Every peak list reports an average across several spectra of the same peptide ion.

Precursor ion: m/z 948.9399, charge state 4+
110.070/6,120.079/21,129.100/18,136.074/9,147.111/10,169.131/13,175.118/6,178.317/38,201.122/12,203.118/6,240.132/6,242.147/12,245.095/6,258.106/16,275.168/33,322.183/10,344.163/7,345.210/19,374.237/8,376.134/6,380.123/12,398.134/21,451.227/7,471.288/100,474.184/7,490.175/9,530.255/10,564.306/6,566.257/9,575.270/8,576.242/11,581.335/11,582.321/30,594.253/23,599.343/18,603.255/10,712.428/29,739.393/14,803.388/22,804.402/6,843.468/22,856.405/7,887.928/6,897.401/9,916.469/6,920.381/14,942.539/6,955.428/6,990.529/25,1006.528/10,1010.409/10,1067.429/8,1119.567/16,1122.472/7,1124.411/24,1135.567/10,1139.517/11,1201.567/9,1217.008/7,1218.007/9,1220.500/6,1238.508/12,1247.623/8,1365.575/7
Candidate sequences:
- YSM(ox)PVPMM(ox)NIINGGEHADN(deam)NVDIQEFMIQPVGAK: 0.45
- YSM(ox)PVPM(ox)MNIINGGEHADN(deam)NVDIQEFMIQPVGAK: 0.40
Protein: Enolase (eno, P0A6P9)
What each peak is (top candidate):
y1: 147.111
y3: 275.168
y4: 374.237
y5: 471.288
y6: 599.343
y7: 712.428
y8: 843.468
y9: 990.529
y10: 1119.567
y11: 1247.623
b3: 398.134
b5: 594.253
b22^2: 1217.008
y1-18: 129.100
y2-17: 201.122
y6-17: 582.321
b3-18: 380.123
b5-64: 530.255
b5-18: 576.242
a5: 566.257
int IQ: 242.147
int M(ox)P: 245.095
int QE: 258.106
int M(ox)PV: 344.163
int PMM(ox): 376.134
int PMM(ox)N: 490.175
int PMM(ox)NI: 603.255
Imm-H: 110.070
Imm-F: 120.079
Imm-Y: 136.074

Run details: The sample analysed here came from Escherichia coli. The fragments were produced by HCD.